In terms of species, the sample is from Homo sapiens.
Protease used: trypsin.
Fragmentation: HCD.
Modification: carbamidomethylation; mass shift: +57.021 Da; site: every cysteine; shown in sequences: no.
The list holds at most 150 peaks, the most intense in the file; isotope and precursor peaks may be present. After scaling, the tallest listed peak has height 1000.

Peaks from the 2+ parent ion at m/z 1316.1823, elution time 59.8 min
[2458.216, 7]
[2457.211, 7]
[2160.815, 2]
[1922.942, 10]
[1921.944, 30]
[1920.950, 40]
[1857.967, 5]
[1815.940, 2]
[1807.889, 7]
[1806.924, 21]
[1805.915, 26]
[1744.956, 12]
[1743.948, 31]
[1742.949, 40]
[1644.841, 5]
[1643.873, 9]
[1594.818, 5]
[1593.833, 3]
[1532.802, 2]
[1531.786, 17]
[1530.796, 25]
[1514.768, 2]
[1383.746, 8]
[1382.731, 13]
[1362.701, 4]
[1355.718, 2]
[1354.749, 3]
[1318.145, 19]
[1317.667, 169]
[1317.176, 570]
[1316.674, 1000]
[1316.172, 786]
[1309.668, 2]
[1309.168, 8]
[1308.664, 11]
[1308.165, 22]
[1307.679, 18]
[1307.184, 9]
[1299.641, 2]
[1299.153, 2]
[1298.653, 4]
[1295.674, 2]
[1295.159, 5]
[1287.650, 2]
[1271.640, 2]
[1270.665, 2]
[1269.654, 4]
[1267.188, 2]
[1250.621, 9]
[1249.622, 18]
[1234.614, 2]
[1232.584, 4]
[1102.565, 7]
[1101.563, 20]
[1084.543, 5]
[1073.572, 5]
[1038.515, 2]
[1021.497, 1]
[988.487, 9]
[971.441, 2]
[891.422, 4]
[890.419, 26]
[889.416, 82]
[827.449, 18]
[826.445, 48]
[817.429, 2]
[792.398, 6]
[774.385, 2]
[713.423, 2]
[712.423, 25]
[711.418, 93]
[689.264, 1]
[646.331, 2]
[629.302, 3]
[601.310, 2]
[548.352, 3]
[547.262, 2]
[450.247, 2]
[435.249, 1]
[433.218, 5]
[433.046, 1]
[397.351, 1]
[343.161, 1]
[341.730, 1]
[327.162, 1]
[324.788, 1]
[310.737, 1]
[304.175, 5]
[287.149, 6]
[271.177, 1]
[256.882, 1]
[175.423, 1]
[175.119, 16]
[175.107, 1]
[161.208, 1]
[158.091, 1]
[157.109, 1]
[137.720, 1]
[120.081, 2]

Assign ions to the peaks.
y1 175.119, y4 548.352, y5 711.418, y6 826.445, y8 1038.515, y10 1249.622, y11 1362.701, y13 1530.796, y14 1643.873, y15 1742.949, y16 1857.967, b2 304.175, b3 433.218, b4 547.262, b5 646.331, b6 774.385, b7 889.416, b8 988.487, b9 1101.563, b11 1269.654, b12 1382.731, b14 1593.833, b16 1805.915, b17 1920.950, b21 2457.211, y1-H2O 157.109, y1-NH3 158.091, y2-NH3 271.177, y8-NH3 1021.497, y10-NH3 1232.584, b2-NH3 287.149, b5-NH3 629.302, b8-NH3 971.441, b9-NH3 1084.543, a9 1073.572, a12 1354.749, precursor-H2O(2+) 1307.184, precursor-NH3(2+) 1307.679, precursor(2+) 1316.172, ENV internal 343.161, imm. F 120.081, y5+i 712.423, y5+2i 713.423, y6+i 827.449, b7+i 890.419, b7+2i 891.422, b9+i 1102.565, y10+i 1250.621, b11+i 1270.665, precursor(2+)+i 1316.674, precursor(2+)+2i 1317.176, precursor(2+)+3i 1317.667, b12+i 1383.746, y13+i 1531.786, y13+2i 1532.802, y15+i 1743.948, y15+2i 1744.956, b16+i 1806.924, b17+i 1921.944, b17+2i 1922.942, b21+i 2458.216

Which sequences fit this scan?
FRENVQDVLPALPNPDDYFLLR
ID confidence: very high, 99%
Alternative assignments: none found

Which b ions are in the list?
b2, b3, b4, b5, b6, b7, b8, b9, b11, b12, b14, b16, b17 and b21.